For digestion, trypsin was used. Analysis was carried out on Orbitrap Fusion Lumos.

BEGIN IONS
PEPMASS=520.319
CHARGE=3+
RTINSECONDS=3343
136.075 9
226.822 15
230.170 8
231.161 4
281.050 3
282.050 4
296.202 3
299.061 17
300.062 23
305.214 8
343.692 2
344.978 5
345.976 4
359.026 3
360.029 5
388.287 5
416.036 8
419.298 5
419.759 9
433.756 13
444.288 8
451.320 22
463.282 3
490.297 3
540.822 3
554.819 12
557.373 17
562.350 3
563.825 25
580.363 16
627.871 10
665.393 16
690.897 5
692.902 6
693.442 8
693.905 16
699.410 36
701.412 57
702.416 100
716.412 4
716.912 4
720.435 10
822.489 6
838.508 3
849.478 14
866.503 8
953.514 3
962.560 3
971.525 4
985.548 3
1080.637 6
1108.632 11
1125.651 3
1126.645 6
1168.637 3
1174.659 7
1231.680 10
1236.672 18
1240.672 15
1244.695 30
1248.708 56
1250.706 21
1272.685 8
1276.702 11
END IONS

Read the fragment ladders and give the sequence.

The neutral mass is 1557.935 Da for the 3+ precursor at m/z 520.319.

y ladder, starting at 19.018 for water plus a proton, read from the C-terminus:
y1 451.320: +432.302 = K(+304.21)
y2 580.363: +129.043 = E
y3 693.442: +113.079 = L/I
y4 822.489: +129.047 = E
y5 985.548: +163.059 = Y
Interval from the last y ion to the full peptide (MH+): 573.39 = possibly L/I + R, after taking off the terminal +304.21

The b series is read from the N-terminus and starts from a proton (1.007):
b(n) 866.503: +865.496 = a gap of unknown composition
b(n) 1108.632: +242.129 = possibly E + L/I
Last b -> MH+ - H2O (whole peptide): 432.30 = K(+304.21)

The steps fix [573.39]YELEK(tmtpro), where a mass stands for residues that they leave open. Read L as L or I.

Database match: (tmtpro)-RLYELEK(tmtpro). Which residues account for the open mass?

573.39: (tmtpro)-RL, 573.392 by calculation
The peptide's calculated mass is 1557.938 Da.

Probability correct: 0.99
Peaks accounted for: y1+ 451.320; y2+ 580.363; y3+ 693.442; y4+ 822.489; y5+ 985.548; b1++ 231.161; b4+ 866.503; b4++ 433.756; b5++ 490.297; b6+ 1108.632; b6++ 554.819; y2-H2O+ 562.350; y6-H2O++ 540.822; b2-NH3+ 557.373; b3-NH3+ 720.435; b4-NH3+ 849.478; b5-NH3+ 962.560; a4+ 838.508; a6+ 1080.637; immonium Y 136.075; intact tag 305.214